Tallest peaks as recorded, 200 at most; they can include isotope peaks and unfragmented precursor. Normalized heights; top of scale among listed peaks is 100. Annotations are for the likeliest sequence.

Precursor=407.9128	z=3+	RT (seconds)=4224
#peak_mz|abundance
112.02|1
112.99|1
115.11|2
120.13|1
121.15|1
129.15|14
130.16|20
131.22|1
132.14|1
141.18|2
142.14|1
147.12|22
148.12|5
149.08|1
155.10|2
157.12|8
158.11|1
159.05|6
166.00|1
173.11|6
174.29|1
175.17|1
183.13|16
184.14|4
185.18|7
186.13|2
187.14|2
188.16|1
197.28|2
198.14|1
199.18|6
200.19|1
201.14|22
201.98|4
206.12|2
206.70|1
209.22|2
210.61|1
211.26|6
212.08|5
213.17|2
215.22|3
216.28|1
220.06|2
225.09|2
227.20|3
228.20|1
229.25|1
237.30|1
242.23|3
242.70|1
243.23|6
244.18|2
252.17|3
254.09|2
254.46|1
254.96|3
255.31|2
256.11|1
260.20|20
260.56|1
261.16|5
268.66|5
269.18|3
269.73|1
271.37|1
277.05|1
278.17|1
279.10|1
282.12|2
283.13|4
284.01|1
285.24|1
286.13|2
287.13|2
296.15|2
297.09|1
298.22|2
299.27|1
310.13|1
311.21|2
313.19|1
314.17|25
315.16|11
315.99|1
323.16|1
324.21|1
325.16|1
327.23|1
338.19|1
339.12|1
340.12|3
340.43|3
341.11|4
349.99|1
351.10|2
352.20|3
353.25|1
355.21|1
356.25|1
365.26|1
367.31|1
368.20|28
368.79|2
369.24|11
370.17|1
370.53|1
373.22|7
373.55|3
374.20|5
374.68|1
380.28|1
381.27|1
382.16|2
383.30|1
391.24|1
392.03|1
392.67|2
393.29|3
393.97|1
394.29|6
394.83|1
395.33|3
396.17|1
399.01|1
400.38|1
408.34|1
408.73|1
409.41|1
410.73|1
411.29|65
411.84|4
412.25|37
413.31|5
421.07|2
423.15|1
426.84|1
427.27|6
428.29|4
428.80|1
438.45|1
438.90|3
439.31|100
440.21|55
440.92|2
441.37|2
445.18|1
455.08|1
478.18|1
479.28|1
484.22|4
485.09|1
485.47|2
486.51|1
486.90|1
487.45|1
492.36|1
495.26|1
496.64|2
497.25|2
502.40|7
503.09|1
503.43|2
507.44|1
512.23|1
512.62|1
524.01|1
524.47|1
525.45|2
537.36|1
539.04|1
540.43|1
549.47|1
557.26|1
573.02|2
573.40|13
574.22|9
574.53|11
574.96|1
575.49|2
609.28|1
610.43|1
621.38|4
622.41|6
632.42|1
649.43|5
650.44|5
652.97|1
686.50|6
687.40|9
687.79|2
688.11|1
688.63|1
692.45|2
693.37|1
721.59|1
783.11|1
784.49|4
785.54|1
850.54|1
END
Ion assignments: {"129.15": "a1 or y1-H2O", "130.16": "y1-NH3", "147.12": "y1", "242.23": "y2-H2O", "260.20": "y2", "268.66": "b6²⁺", "311.21": "b3", "368.20": "b4", "373.22": "y3", "411.29": "a5", "439.31": "b5", "502.40": "y4", "573.40": "y5", "649.43": "b7", "686.50": "y6"}
Shortlist:
1) RPGGAPLAELLK | 99%
Mods: none
Mass error: -6.2 ppm
Share of listed intensity explained: 37%
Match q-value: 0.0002
Neutral mass: 1220.717 Da

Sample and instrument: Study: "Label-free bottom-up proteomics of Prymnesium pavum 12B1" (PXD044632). This sample is of Prymnesium parvum origin. Sample conditions: strain: 12B1; material: lyophilized cell pellet; extract: tryptic peptides (urea/SDS lysate). Digestion of the proteins employed trypsin. Fragment spectra were generated by HCD and measured on Orbitrap Fusion. Fragment masses are of low resolution, good to about 0.5 m/z.